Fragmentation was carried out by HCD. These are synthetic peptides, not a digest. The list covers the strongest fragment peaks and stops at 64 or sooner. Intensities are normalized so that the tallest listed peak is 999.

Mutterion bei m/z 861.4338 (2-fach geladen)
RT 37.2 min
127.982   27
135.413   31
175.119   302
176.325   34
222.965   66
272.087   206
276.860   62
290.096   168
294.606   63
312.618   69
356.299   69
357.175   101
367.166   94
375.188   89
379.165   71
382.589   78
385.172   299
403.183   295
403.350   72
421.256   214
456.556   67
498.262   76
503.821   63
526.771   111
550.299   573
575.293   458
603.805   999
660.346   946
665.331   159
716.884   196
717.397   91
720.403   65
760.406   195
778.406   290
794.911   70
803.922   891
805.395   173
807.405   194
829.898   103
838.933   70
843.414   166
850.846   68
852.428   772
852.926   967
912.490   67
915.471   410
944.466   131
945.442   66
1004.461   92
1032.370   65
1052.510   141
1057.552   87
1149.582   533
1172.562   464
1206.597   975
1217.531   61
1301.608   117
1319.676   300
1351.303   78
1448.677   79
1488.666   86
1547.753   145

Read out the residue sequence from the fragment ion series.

Neutral mass 1720.853 Da (precursor m/z 861.4338, 2+).

Start at 19.018 (water plus a proton) and follow the y series from the C-terminus:
y1 175.119: +156.101 = R
y3 421.256: +246.137 = a gap that fits F + V (order open)
y4 550.299: +129.043 = E
y5 665.331: +115.032 = D
y6 778.406: +113.075 = L/I
y7 915.471: +137.065 = H
y8 1052.510: +137.039 = H
y9 1149.582: +97.072 = P
y10 1206.597: +57.015 = G
y11 1319.676: +113.079 = L/I
MH+ minus the last y ion: 402.18 = a gap (residues unknown)

b ladder (N-terminus first), start = proton (1.007):
b ion 290.096: +289.089 = a gap that fits C(+57.02) + E (order open)
b ion 403.183: +113.087 = L/I
b ion 807.405: +404.222 = a gap (residues unknown)
b ion 944.466: +137.061 = H
b ion 1057.552: +113.086 = L/I
b ion 1172.562: +115.010 = D
b ion 1301.608: +129.046 = E
b ion 1448.677: +147.069 = F
b ion 1547.753: +99.076 = V
MH+ - H2O - last b ion: 156.10 = R

Combined: [289.089 Da]LLGPHHLDEFVR. These steps give only the mass of each gap. Any L could be I.

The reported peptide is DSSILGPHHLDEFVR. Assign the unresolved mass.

289.089 = DSS (calculated 289.091)
The peptide's calculated mass is 1720.853 Da.

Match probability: 99%
Annotation: 175.119: y1+, 272.087: b3-H2O+, 290.096: b3+, 375.188: a4+, 385.172: b4-H2O+, 403.183: b4+, 421.256: y3+, 498.262: b5-H2O+, 526.771: y8++, 550.299: y4+, 575.293: y9++, 603.805: y10++, 660.346: y11++, 665.331: y5+, 716.884: y12++, 760.406: y13++, 778.406: y6+, 794.911: y14-H2O++, 803.922: y14++, 807.405: b8+, 852.428: parent-H2O++, 852.926: parent-NH3++, 915.471: y7+, 944.466: b9+, 1052.510: y8+, 1057.552: b10+, 1149.582: y9+, 1172.562: b11+, 1206.597: y10+, 1301.608: b12+, 1319.676: y11+, 1448.677: b13+, 1547.753: b14+